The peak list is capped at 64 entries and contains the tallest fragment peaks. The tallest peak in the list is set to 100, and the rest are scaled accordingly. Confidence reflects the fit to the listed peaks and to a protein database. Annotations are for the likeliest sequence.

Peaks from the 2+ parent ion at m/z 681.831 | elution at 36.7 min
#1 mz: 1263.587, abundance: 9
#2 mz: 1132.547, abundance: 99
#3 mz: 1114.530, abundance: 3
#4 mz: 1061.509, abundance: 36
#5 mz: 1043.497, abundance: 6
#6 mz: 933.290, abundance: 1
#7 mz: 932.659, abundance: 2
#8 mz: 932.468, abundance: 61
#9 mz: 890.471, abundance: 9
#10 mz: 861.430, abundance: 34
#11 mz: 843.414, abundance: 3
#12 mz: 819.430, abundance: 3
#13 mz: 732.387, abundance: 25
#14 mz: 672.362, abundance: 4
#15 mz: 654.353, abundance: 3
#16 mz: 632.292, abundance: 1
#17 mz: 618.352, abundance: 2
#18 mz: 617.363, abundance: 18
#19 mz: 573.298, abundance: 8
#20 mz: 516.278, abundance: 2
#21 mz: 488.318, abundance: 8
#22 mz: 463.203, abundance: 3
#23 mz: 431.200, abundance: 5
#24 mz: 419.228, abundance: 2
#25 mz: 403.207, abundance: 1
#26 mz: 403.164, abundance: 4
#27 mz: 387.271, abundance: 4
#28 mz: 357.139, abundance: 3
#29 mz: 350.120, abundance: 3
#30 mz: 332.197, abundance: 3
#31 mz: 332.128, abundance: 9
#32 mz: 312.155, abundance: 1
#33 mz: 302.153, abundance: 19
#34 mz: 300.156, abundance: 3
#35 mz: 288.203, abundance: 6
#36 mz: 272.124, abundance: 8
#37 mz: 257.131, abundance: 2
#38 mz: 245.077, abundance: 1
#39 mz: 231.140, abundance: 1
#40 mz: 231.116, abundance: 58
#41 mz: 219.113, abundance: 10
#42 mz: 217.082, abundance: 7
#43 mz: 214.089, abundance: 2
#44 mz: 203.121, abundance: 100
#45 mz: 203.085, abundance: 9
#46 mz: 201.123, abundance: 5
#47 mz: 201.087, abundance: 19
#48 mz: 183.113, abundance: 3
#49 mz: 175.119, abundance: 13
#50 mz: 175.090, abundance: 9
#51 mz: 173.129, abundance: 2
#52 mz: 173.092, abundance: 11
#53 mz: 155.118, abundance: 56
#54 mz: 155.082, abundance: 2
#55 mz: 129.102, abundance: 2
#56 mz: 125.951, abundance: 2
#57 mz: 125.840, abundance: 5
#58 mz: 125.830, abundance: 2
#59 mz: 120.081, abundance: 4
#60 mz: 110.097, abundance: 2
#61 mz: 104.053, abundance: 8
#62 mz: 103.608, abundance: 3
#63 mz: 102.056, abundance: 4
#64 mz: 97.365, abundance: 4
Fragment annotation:
mz,ion
175.119,y1 +R
288.203,y2 +L
387.271,y3 +V
488.318,y4 +T
617.363,y5 +E
732.387,y6 +D
861.430,y7 +E
932.468,y8 +A
1061.509,y9 +E
1132.547,y10 +A
1263.587,y11 +M
632.292,y11^2
231.116,b2 +VM
302.153,b3 +A
431.200,b4 +E
843.414,y7-18
1043.497,y9-18
1114.530,y10-18
203.121,a2
173.092,internal AE-28
173.129,internal TV-28
175.090,internal MA-28
183.113,internal TV-18
201.087,internal AE
201.123,internal TV
203.085,internal MA
217.082,internal ED-28
245.077,internal ED
272.124,internal AEA
332.128,internal MAE
403.164,internal MAEA
102.056,imm. E
104.053,imm. M
Possible peptides:
#1 VMAEAEDETVLR - very strong, 99%
Mods: none
Calculated mass: 1361.6497 Da
Bond coverage: 11 of 11
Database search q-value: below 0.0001
From protein: Phosphoglucosamine mutase (glmM, A1AZG3)
Measured neutral mass: 1361.647 Da
Order not fixed by the main ion series: none

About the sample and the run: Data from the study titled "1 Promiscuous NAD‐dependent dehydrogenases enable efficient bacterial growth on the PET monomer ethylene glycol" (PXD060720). The sample was prepared from Paracoccus denitrificans SD1. Cell pellets lysed in detergent with heat and sonication, reduced (TCEP), alkylated (iodoacetamide), SP3 cleanup and tryptic digest, C18 desalting; nanoLC C18 reversed-phase, Orbitrap, data-independent acquisition. Enzyme used for proteolysis: trypsin. Mass spectrometer Orbitrap Exploris 480, fragmentation HCD.